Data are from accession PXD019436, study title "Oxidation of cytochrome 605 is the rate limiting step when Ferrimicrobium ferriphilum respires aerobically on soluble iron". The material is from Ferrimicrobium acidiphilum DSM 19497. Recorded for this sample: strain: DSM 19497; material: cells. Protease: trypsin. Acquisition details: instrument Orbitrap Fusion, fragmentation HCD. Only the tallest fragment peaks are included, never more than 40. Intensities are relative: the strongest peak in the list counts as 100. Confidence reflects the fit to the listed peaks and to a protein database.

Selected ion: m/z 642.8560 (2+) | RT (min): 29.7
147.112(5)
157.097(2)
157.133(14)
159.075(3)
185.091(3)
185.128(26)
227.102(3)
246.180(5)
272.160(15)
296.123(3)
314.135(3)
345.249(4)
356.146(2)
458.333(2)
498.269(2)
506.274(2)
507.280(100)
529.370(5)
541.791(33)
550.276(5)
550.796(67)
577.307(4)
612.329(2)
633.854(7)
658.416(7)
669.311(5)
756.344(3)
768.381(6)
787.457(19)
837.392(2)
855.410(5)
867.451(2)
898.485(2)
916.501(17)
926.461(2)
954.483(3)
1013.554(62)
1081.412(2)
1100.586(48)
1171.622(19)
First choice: IASPEEQ(+0.98)ALVVK (confident, 99%)
Mods: deamidation on Q7; Theoretical neutral mass: 1283.6973 Da; Share of listed intensity explained: 94%; Backbone bonds with an ion: 11 of 11; Species: Ferrimicrobium acidiphilum; Precursor neutral mass: 1283.697 Da
Peak annotations: y1 (147.11), y2 (246.18), y3 (345.25), y4 (458.33), y5 (529.37), y6 (658.42), y7 (787.46), y8 (916.50), y9 (1013.55), y9++ (507.28), y10 (1100.59), y10++ (550.80), y11 (1171.62), b2 (185.13), b3 (272.16), b7 (756.34), y8-H2O (898.49), y9-H2O++ (498.27), y10-H2O++ (541.79), y11-H2O++ (577.31), a2 (157.13), prec-H2O++ (633.85), int. SP-CO (157.10), int. AS (159.08), int. SP (185.09), int. PE (227.10), int. SPE-H2O (296.12), int. SPE (314.14), int. PEE (356.15), int. PEEQ(+0.98)AL (669.31)